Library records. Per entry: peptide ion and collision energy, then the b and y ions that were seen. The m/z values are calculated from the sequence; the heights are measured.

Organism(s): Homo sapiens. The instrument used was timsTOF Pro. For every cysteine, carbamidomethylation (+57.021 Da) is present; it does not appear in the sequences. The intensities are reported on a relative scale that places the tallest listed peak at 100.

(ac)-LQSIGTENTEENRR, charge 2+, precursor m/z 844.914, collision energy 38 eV
284.160 [75.3] "b2"
331.220 [63.0] "y2"
445.263 [60.3] "y3"
574.306 [100.0] "y4"
703.348 [16.4] "y5"
918.439 [39.7] "y7"
986.479 [16.4] "b9"

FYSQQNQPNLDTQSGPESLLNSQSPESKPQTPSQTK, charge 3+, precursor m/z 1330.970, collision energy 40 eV
560.304 [20.7] "y5"
886.463 [37.9] "y8"
896.390 [19.0] "b7"
985.513 [82.8] "y18(2+)"
1220.569 [70.7] "b10"
1386.170 [100.0] "y26(2+)"
1499.734 [37.9] "y28(2+)"

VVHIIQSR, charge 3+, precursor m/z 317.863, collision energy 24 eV
262.151 [13.1] "y2"
336.203 [100.0] "b3"
377.222 [11.0] "y6(2+)"
390.210 [23.0] "y3"
449.287 [40.3] "b4"
503.294 [77.5] "y4"
616.378 [71.7] "y5"
753.437 [15.2] "y6"

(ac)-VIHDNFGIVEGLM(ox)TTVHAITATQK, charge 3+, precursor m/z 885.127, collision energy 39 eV
376.219 [64.6] "y3"
392.229 [68.4] "b3"
507.256 [16.5] "b4"
535.304 [98.7] "y10(2+)"
612.306 [50.6] "b11(2+)"
621.299 [74.7] "b5"
661.388 [30.4] "y6"
732.425 [67.1] "y7"
742.366 [64.6] "b13(2+)"
768.367 [69.6] "b6"
808.919 [83.5] "y15(2+)"
858.453 [62.0] "y16(2+)"
869.484 [53.2] "y8"
938.473 [73.4] "b8"
943.506 [100.0] "y18(2+)"
968.552 [63.3] "y9"
1017.040 [41.8] "y19(2+)"
1053.538 [55.7] "b19(2+)"
1069.600 [54.4] "y10"
1074.062 [41.8] "y20(2+)"
1166.584 [65.8] "b10"
1170.648 [55.7] "y11"
1200.105 [96.2] "y22(2+)"
1223.605 [72.2] "b11"

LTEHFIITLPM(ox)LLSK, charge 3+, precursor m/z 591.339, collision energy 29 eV
234.145 [26.4] "y2"
347.229 [41.2] "y3"
352.704 [41.7] "y6(2+)"
409.246 [33.3] "y7(2+)"
460.313 [12.0] "y4"
478.266 [41.2] "b8(2+)"
481.241 [53.2] "b4"
534.808 [40.7] "b9(2+)"
607.348 [31.0] "y5"
628.309 [37.0] "b5"
704.401 [100.0] "y6"
713.394 [12.0] "b12(2+)"
741.393 [51.9] "b6"
817.485 [27.3] "y7"
854.477 [31.9] "b7"
918.533 [16.2] "y8"
955.525 [23.6] "b8"